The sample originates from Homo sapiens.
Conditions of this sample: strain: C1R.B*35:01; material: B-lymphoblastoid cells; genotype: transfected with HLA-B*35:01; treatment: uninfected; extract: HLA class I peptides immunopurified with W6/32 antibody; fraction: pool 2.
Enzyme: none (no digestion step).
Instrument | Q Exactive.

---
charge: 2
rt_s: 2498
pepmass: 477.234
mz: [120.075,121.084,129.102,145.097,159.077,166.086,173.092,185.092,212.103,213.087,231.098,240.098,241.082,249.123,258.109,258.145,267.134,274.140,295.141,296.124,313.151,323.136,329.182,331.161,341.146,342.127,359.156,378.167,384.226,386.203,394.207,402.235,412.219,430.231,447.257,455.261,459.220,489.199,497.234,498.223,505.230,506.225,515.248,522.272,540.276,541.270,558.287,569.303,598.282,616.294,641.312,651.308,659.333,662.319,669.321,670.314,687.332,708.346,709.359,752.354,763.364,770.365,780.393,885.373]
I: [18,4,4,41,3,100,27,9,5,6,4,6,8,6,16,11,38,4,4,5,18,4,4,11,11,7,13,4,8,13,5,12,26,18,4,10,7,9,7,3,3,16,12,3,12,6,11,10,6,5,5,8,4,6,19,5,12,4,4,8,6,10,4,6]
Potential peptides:
1. TATGVQETF	99%
Modifications: none
Calculated monoisotopic mass: 952.4502 Da
Bond coverage: 7 of 8
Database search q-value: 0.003
Labelled peaks:
- 145.097: a2
- 159.077: internal-TG
- 166.086: y1
- 173.092: b2
- 213.087: internal-ET-H2O
- 231.098: internal-ET
- 240.098: internal-QE-H2O
- 249.123: y2-H2O
- 258.109: internal-QE
- 258.145: internal-TGV
- 267.134: y2
- 274.140: b3
- 313.151: b4-H2O
- 329.182: internal-ATGV
- 331.161: b4
- 341.146: internal-QET-H2O
- 359.156: internal-QET
- 378.167: y3-H2O
- 386.203: internal-TGVQ
- 402.235: a5
- 412.219: b5-H2O
- 430.231: b5
- 506.225: y4-H2O
- 540.276: b6-H2O
- 558.287: b6
- 659.333: a7
- 662.319: y6-H2O
- 669.321: b7-H2O
- 687.332: b7
- 763.364: y7-H2O
- 770.365: b8-H2O